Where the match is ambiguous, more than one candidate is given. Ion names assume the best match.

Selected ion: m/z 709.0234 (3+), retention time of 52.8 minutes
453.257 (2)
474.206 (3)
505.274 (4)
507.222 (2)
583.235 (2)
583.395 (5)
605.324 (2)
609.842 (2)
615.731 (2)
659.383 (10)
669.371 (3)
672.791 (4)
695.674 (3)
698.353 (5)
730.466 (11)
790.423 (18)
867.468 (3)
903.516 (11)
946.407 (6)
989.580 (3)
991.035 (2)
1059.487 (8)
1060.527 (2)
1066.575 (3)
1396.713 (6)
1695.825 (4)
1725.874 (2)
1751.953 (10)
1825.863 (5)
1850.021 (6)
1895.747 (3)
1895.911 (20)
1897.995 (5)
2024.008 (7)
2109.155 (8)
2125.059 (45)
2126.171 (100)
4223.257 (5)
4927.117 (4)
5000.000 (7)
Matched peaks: y5 (659.383), y6 +M (790.423), y7 +L (903.516), y8 +Y (1066.575), y13 (1695.825), y15 +AE (1895.911), y16 +K (2024.008), b8 (946.407), b9 +L (1059.487), p (2125.059)
Putative peptide: TKAEEEEELYLMNELKR - 0.99
Monoisotopic mass: 2124.0409 Da
Mass error: +3.5 ppm
Cleavages seen: 8 of 16
Order taken from the database: A3-E4, N13-R17

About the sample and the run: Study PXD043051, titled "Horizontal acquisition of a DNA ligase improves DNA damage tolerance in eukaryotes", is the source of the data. Taxonomy: Adineta vaga. The sample: material: whole animal soluble protein extract. Enzyme: trypsin. Instrument of acquisition: timsTOF Pro.